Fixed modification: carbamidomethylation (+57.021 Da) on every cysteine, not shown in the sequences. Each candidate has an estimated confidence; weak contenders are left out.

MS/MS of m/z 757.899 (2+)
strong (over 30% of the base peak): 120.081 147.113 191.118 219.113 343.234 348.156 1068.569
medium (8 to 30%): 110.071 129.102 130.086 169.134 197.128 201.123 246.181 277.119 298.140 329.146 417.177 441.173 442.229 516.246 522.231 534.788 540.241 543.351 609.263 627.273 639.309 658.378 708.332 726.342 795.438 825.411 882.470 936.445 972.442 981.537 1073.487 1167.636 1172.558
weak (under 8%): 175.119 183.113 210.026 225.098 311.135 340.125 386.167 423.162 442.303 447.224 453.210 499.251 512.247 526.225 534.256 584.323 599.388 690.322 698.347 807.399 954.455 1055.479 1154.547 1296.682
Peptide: AFEVSVSHDTVPVK (99%)
Modified residues: none; Formula: C68H107N17O22; Monoisotopic mass: 1513.7777 Da; Intensity explained: 75%; Source protein: Titin (TTN, Q8WZ42); Position in protein: 2813-2826; Species: Homo sapiens; Neutral mass: 1513.783 Da
Identified fragments: 110.071 (imm. H) | 120.081 (imm. F) | 129.102 (y1-H2O) | 130.086 (y1-NH3) | 147.113 (y1) | 169.134 (int VP-CO) | 183.113 (int TV-H2O) | 191.118 (a2) | 197.128 (int VP) | 201.123 (int TV) | 219.113 (b2) | 225.098 (int SH) | 246.181 (y2) | 277.119 (int FE) | 340.125 (int SHD) | 343.234 (y3) | 348.156 (b3) | 441.173 (int SHDT) | 442.303 (y4) | 447.224 (b4) | 453.210 (int HDTV) | 516.246 (b5-H2O) | 534.256 (b5) | 534.788 (y10^2+) | 543.351 (y5) | 584.323 (y11^2+) | 658.378 (y6) | 795.438 (y7) | 882.470 (y8) | 972.442 (b9) | 981.537 (y9) | 1055.479 (b10-H2O) | 1068.569 (y10) | 1073.487 (b10) | 1154.547 (b11-H2O) | 1167.636 (y11) | 1172.558 (b11) | 1296.682 (y12)

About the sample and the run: The sample originates from Homo sapiens. Sample details: clinical group: histologically normal; time: adult; material: heart; extract: SDS-PAGE gel protein fractionation; method: gel fractionation, LTQ Orbitrap Velos; fraction: 20. Frag. method: HCD.